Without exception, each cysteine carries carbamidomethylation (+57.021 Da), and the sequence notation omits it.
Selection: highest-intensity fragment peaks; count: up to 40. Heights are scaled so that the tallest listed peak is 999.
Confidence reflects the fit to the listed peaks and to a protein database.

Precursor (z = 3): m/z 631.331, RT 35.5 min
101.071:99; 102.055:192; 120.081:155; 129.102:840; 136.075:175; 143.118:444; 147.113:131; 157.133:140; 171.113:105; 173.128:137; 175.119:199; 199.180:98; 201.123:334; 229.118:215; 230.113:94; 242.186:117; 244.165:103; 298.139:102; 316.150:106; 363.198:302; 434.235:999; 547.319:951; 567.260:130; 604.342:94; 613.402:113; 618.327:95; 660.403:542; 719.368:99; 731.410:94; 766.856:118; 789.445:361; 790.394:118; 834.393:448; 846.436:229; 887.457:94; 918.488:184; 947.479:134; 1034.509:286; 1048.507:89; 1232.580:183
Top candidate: LKTQM[+15.9949]LDQEELLASTR
Conf.: 99%
Mods: oxidation on M5; Elemental formula: C79H138N22O29S; Theoretical neutral mass: 1890.9721 Da; Matched intensity: 55%; Bond coverage: 11 of 15; Observed mass: 1890.971 Da; Order not fixed by the main ion series: L1-K2, T3-M5, S14-T15
Fragment matches:
- 434.235: y4
- 547.319: y5
- 660.403: y6
- 789.445: y7
- 201.123: int. LD-28
- 363.198: y3
- 846.436: b7
- 229.118: int. LD
- 175.119: y1
- 102.055: imm E
- 918.488: y8
- 1232.580: b10
- 242.186: b2
- 101.071: imm Q
- 618.327: b5
- 731.410: b6
- 230.113: int. TQ

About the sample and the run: The sample derives from Homo sapiens. Tissue homogenized, TCA precipitated, reduced/alkylated, Lys-C/trypsin in-solution digest, C18 SepPak desalting, high-pH reversed-phase prefractionation into 12 fractions; nano-LC C18 1 h gradient, Q Exactive HF, positive ESI, data-dependent Top12 HCD. The sample: material: right atrium biopsy; clinical group: mitral valve regurgitation; fraction: 2. The proteins had been digested by trypsin. Fragmentation was done with HCD.